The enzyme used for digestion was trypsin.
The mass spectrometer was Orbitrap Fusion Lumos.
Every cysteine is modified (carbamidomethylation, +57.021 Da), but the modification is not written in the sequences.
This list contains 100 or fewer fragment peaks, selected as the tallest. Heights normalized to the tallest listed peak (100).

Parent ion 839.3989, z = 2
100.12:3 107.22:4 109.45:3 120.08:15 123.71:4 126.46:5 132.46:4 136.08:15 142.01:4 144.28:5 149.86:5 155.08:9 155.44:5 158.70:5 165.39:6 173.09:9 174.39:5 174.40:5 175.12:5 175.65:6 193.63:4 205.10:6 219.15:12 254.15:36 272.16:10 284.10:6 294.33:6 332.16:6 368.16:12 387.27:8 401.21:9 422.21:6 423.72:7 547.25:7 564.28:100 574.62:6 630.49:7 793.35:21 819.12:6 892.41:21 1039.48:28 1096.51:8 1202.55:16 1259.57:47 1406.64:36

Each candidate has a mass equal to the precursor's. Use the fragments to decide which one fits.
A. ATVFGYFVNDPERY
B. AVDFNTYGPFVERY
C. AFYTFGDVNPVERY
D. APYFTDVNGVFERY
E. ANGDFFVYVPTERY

A
Counting the matched b and y ions gives 9 for A, 1 for B, 0 for C, 1 for D and 0 for E.

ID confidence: 0.99
Interpreted peaks: F immonium at 120.08, Y immonium at 136.08, b2-18 at 155.08, b2 at 173.09, internal FG at 205.10, b3-18 at 254.15, b3 at 272.16, internal FGY at 368.16, b4-18 at 401.21, y4-17 at 547.25, y4 at 564.28, y6 at 793.35, y7 at 892.41, y8 at 1039.48, b10-18 at 1096.51, y9 at 1202.55, y10 at 1259.57, y11 at 1406.64